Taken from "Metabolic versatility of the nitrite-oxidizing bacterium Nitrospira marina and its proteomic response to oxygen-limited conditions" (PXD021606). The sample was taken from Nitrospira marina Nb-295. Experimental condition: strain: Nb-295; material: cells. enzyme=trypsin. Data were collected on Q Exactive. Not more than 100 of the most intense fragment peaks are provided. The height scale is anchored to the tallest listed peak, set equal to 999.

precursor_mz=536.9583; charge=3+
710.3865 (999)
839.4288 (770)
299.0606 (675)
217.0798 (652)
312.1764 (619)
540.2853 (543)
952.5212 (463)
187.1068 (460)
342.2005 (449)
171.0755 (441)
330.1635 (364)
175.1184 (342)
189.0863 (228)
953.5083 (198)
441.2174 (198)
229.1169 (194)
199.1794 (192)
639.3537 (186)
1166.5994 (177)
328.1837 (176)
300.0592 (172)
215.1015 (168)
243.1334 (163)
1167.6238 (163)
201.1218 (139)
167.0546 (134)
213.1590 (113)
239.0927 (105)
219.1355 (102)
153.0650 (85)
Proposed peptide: TDLLDVLEAVVEHR - 0.50; TDLLDVIEAVVEHR - 0.50
These differ only by I and L, which have the same mass.
Measured neutral mass: 1607.853 Da
Ion assignments (first sequence):
175.1184 → y1
187.1068 → internal DV-28
189.0863 → a2
201.1218 → internal DL-28
213.1590 → internal VL
215.1015 → internal DV
217.0798 → b2
229.1169 → internal DL
243.1334 → internal LE
312.1764 → y2
328.1837 → internal LDV
330.1635 → b3
342.2005 → internal DLL
441.2174 → y3
540.2853 → y4
639.3537 → y5
710.3865 → y6
839.4288 → y7
952.5212 → y8
1166.5994 → y10